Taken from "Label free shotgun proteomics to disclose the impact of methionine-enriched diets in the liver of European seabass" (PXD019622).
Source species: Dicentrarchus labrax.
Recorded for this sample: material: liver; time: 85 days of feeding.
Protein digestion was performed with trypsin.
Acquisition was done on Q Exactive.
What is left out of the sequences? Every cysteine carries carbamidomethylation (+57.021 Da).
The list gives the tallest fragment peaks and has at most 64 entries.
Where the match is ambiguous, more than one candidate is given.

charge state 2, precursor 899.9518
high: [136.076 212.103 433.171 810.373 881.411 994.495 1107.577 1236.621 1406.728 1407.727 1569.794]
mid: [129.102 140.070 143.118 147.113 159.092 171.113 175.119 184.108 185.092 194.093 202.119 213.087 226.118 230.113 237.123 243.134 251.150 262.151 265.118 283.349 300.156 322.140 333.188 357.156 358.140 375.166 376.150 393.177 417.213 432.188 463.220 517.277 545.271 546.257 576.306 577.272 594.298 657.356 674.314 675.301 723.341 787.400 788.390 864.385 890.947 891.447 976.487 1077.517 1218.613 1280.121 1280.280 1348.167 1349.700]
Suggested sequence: QTYGLELIASENFASR (prob. 99%)
PTMs: none | Elemental formula: C79H123N21O27 | Monoisotopic mass: 1797.8897 Da | Intensity explained: 85% | Backbone bonds with an ion: 13 of 15 | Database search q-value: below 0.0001 | Observed mass: 1797.889 Da
Explained peaks:
136.076,Y immonium
143.118,GL-CO internal
171.113,GL internal
175.119,y1
202.119,a2
212.103,b2-H2O
213.087,b2-NH3
230.113,b2
237.123,TY-CO internal
243.134,LE internal
262.151,y2
265.118,TY internal
300.156,GLE internal
322.140,TYG internal
333.188,y3
375.166,b3-H2O
376.150,b3-NH3
393.177,b3
432.188,b4-H2O
433.171,b4-NH3
463.220,YGLE internal
545.271,b5-H2O
546.257,b5-NH3
577.272,y5-NH3
594.298,y5
674.314,b6-H2O
675.301,b6-NH3
723.341,y6
787.400,b7-H2O
810.373,y7
864.385,y8-NH3
881.411,y8
890.947,p-H2O++
891.447,p-H2O++ M+1
976.487,y9-H2O
994.495,y9
1107.577,y10
1218.613,y11-H2O
1236.621,y11
1349.700,y12
1406.728,y13
1407.727,y13 M+1
1569.794,y14